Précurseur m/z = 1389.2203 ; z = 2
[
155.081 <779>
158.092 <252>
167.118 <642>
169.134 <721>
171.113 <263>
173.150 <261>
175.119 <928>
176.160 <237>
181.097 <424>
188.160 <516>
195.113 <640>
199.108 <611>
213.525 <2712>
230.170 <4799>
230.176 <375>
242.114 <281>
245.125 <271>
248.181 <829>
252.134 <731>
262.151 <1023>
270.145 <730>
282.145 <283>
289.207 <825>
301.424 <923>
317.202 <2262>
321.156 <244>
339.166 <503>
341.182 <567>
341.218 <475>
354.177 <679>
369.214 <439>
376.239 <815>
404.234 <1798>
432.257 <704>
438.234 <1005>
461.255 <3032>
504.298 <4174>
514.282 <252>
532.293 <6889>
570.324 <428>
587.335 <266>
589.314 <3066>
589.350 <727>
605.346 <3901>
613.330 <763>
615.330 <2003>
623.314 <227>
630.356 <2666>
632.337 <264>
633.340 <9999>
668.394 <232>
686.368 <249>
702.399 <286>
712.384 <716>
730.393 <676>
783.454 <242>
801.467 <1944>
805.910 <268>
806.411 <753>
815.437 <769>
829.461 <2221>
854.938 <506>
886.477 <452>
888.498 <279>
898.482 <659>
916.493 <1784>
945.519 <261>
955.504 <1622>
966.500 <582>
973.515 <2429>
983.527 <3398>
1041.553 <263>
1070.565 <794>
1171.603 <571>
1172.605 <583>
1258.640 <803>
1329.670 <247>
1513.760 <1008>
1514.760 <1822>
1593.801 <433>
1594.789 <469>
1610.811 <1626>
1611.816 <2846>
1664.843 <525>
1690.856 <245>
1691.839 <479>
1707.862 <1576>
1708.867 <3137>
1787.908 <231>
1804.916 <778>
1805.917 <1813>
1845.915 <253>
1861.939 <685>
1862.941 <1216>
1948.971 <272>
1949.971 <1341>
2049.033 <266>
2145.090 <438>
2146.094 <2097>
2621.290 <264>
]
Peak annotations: 155.08 is int(GP); 158.09 is y1-NH3; 167.12 is int(PP-CO); 171.11 is int(AV); 175.12 is y1; 181.10 is int(TP-H2O); 195.11 is int(PP); 199.11 is int(TP); 230.17 is intact tag; 242.11 is int(SGP); 245.13 is y2-NH3; 252.13 is int(GPP); 262.15 is y2; 270.15 is int(ATP); 282.15 is int(PPS); 289.21 is a1; 317.20 is b1; 339.17 is int(SGPP); 341.18 is int(PVSG); 354.18 is int(PAGQ); 369.21 is int(ATPV); 376.24 is a2; 404.23 is b2; 432.26 is y4; 438.23 is int(PVSGP); 461.26 is b3; 504.30 is a4; 514.28 is b4-H2O; 532.29 is b4; 605.35 is a5; 613.33 is y6-NH3; 615.33 is b5-H2O; 630.36 is y6; 633.34 is b5; 702.40 is a6; 712.38 is b6-H2O; 730.39 is b6; 801.47 is a7; 805.91 is y17²⁺; 815.44 is y8; 829.46 is b7; 886.48 is y9; 888.50 is a8; 898.48 is b8-H2O; 916.49 is b8; 945.52 is a9; 955.50 is b9-H2O; 966.50 is y10-NH3; 973.52 is b9; 983.53 is y10; 1070.57 is b10; 1171.60 is y12; 1172.61 is y12+i; 1258.64 is y13; 1329.67 is y14; 1513.76 is y16; 1514.76 is y16+i; 1610.81 is y17; 1611.82 is y17+i; 1707.86 is y18; 1708.87 is y18+i; 1804.92 is y19; 1861.94 is y20; 1862.94 is y20+i; 1948.97 is y21; 2145.09 is y23
Leading candidate: [TMT6plex]-SSGATPVSGPPPPSASSTPAGQPTAVSR [99%]
Modifications: a TMT 6/10/11-plex tag on the N-terminus | Precursor mass error: +2.4 ppm | Matched intensity: 80% | Source protein: SRC kinase signaling inhibitor 1 (Srcin1, Q9QWI6) | Residues: 687-714 | Taxon: Mus musculus

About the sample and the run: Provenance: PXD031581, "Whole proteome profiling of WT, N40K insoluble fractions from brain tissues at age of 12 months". The sample was sourced from Mus musculus. The sample: run type: fraction series; material: hippocampus; time: 12 months of age; extract: RIPA-insoluble fraction (8 M urea, 2% SDS); tmt mix: wild type and N40K transgenic; fraction: 30. Proteins were cut into peptides with trypsin. Spectra were acquired by HCD fragmentation; the instrument was Q Exactive HF.